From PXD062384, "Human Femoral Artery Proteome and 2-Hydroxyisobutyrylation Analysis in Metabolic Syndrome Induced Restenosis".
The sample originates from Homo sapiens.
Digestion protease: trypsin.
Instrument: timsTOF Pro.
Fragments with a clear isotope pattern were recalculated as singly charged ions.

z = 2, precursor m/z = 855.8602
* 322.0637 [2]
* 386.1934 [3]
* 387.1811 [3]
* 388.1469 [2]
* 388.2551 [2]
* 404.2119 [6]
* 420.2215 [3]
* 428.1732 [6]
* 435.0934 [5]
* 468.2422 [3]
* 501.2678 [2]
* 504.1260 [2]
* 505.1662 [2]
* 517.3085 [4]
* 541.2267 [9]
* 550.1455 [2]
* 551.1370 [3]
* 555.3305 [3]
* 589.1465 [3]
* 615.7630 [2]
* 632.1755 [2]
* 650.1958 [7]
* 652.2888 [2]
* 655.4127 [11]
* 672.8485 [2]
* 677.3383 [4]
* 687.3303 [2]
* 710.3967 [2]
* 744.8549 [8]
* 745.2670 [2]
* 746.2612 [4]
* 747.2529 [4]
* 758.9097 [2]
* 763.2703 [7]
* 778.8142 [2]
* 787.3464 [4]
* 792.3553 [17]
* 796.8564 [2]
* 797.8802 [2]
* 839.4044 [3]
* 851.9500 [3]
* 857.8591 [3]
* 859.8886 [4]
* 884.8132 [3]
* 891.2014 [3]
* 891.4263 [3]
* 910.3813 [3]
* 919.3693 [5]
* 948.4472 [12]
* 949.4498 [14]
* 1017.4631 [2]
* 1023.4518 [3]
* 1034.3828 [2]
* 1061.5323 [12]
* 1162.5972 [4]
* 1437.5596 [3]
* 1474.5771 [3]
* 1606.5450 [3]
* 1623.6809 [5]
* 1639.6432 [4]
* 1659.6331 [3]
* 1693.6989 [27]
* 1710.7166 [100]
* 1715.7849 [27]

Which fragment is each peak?
404.2119 → y3
677.3383 → y5
792.3553 → y6
891.4263 → y7
948.4472 → y8
1061.5323 → y9
1162.5972 → y10
744.8549 → y13++
435.0934 → b3
650.1958 → b5
763.2703 → b6
919.3693 → b8
1034.3828 → b9
387.1811 → y3-NH3
687.3303 → y12-H2O++
632.1755 → b5-H2O
745.2670 → b6-H2O
746.2612 → b6-NH3
1710.7166 → precursor
949.4498 → y8 iso1

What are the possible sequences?
* C[+119.0041]PDNTLGVDC[+57.0215]IEQK (90%)

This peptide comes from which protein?
Nidogen-1 (NID1, P14543), residues 1234 to 1247.

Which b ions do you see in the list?
b3, b5, b6, b8 and b9.

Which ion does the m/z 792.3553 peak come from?
The ion observed at m/z 792.3553 is y6. It represents the last 6 residues (DCIEQK), charge 1+.